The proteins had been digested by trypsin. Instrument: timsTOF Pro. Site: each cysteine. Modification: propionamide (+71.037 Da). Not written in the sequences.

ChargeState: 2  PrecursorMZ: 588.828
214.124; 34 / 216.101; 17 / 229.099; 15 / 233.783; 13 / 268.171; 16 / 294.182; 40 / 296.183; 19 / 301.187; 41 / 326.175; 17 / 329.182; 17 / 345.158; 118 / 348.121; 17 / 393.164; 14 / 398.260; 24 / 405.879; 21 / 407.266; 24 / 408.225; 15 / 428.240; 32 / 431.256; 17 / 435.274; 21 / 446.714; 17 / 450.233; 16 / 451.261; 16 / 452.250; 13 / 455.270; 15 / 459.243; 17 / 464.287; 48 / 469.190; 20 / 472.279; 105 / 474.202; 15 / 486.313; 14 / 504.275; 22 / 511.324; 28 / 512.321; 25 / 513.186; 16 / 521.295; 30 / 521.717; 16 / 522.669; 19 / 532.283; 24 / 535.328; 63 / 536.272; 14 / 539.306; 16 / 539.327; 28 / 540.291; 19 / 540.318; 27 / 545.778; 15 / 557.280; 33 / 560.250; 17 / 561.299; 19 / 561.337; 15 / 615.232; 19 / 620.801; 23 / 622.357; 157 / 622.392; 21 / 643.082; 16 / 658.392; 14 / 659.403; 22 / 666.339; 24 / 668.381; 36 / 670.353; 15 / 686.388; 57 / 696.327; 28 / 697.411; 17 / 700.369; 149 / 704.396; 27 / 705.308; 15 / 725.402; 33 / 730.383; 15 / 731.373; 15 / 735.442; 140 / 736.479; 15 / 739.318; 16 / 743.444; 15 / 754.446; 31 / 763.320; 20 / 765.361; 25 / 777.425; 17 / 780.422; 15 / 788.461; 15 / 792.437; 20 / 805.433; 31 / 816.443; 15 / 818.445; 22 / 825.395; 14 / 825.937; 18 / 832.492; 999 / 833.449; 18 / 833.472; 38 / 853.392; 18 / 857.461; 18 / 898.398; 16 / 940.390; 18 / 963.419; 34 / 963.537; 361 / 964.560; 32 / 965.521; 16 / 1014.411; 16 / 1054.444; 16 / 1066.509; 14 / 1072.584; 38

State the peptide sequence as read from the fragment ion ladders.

Precursor m/z = 588.828, charge = 2+, neutral mass = 1175.641 Da.

y series (read from the C-terminus; start 19.018, water plus a proton):
y2 294.182: +275.164 = a gap that fits F + K (order open)
y3 407.266: +113.084 = L/I
y4 464.287: +57.021 = G
y5 535.328: +71.041 = A
y6 622.357: +87.029 = S
y7 735.442: +113.085 = L/I
y8 832.492: +97.050 = P
y9 963.537: +131.045 = M
Beyond the last y ion, up to the whole peptide (MH+): 213.11 = a gap that fits G + R, or N + V (order open)

Putting the steps together: {213.11}MPLSAGL{275.164}. This is not a full sequence. Leu and Ile weigh the same, so both are written L.

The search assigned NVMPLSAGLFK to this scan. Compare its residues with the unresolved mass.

NV accounts for the 213.11 gap (calc. 213.111).
FK accounts for the 275.164 gap (calc. 275.163).
The peptide's calculated mass is 1175.637 Da.

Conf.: 0.99
What each peak is:
y8 832.492
y9 963.537
y6 622.357
y7 735.442
b3 345.158
y5 535.328
y4 464.287
y2 294.182
y3 407.266
int. SAG 216.101
int. LSAG 329.182
int. MP 229.099